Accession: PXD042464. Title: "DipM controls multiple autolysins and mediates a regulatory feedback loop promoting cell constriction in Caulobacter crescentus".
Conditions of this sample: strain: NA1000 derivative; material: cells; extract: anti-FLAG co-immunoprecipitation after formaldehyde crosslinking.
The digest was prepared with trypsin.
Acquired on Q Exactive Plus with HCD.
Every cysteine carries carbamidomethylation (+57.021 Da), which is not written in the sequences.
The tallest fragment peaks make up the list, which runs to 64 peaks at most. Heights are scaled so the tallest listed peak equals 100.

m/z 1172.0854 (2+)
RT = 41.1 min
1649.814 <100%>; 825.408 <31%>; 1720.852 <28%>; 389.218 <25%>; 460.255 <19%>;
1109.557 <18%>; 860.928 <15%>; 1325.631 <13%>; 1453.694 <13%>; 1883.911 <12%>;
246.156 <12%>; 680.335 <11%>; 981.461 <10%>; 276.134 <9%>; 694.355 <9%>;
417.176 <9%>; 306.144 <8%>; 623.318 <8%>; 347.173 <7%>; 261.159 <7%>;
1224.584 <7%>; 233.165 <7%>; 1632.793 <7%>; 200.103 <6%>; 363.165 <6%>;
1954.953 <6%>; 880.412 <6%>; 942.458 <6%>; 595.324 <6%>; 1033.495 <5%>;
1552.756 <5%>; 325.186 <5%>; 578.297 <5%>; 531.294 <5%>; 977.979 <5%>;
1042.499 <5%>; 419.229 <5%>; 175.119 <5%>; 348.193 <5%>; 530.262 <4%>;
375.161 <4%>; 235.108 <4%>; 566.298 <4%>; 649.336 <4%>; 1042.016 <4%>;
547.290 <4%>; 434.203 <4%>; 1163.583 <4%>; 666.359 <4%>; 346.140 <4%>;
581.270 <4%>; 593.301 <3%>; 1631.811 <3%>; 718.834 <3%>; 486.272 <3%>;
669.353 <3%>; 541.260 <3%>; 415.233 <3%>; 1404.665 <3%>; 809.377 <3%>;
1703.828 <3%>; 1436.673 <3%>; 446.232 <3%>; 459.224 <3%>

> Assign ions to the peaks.
y1: 175.119
y2: 246.156
y4: 446.232
y5: 593.301
y6: 680.335
y7: 809.377
y8: 880.412
y9: 981.461
y10: 1109.557
y11: 1224.584
y12: 1325.631
y13: 1453.694
y14: 1552.756
y15: 1649.814
y15²⁺: 825.408
y16: 1720.852
y16²⁺: 860.928
y17: 1883.911
y17²⁺: 942.458
y18: 1954.953
y18²⁺: 977.979
y19²⁺: 1042.016
b2: 261.159
b3: 389.218
b4: 460.255
b5: 623.318
b6: 694.355
y13-NH3: 1436.673
y13-NH3²⁺: 718.834
y15-H2O: 1631.811
y15-NH3: 1632.793
y16-NH3: 1703.828
y19-NH3²⁺: 1033.495
a2: 233.165
a5: 595.324
a6: 666.359
internal QA: 200.103
internal AY: 235.108
internal FQ: 276.134
internal AYA: 306.144
internal PVQ: 325.186
internal FQA: 347.173
internal QAY: 363.165
internal QAYA: 434.203
internal PVQTD: 541.260
internal PVQTDK: 669.353

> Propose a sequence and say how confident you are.
LFQAYAPVQTDKTAESFAEAR
Posterior probability: 0.99

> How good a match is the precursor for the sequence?
Expected m/z 1172.0844; deviation +0.8 ppm.

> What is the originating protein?
M16 family peptidase (CCNA_02661, A0A0H3CB39), residues 799 to 819.

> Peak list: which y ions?
y1, y2, y4, y5, y6, y7, y8, y9, y10, y11, y12, y13, y14, y15, y16, y17, y18 and y19.